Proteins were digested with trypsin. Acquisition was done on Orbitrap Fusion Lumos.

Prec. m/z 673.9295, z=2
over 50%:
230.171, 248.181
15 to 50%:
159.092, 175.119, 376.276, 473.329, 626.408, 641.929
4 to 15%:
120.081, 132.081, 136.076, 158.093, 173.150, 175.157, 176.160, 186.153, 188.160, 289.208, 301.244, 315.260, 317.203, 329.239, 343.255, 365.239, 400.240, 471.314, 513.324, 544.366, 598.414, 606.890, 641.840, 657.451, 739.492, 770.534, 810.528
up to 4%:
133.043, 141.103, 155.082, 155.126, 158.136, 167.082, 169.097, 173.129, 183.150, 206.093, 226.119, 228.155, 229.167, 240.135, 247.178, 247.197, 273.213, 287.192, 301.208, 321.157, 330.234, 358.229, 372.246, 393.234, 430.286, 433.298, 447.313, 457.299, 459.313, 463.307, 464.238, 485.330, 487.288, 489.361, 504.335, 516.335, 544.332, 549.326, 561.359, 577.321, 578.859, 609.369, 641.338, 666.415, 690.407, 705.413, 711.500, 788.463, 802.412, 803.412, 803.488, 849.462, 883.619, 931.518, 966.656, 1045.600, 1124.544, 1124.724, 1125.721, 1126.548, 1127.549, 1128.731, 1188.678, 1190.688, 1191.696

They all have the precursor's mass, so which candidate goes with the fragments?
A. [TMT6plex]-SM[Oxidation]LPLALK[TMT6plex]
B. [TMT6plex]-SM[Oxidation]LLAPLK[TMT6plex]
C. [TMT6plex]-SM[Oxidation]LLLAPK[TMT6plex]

The answer is C. In terms of matched b and y ions, the counts are 7 for A, 9 for B and 11 for C.

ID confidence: high, 99%
Assignments:
230.171: cleaved tag
289.208: a1
317.203: b1
376.276: y1
400.240: b2-CH4SO
464.238: b2
473.329: y2
513.324: b3-CH4SO
544.366: y3
549.326: a3
577.321: b3
626.408: b4-CH4SO
641.929: precursor-CH4SO²⁺
657.451: y4
690.407: b4
739.492: b5-CH4SO
770.534: y5
803.488: b5
810.528: b6-CH4SO
883.619: y6
966.656: y7-CH4SO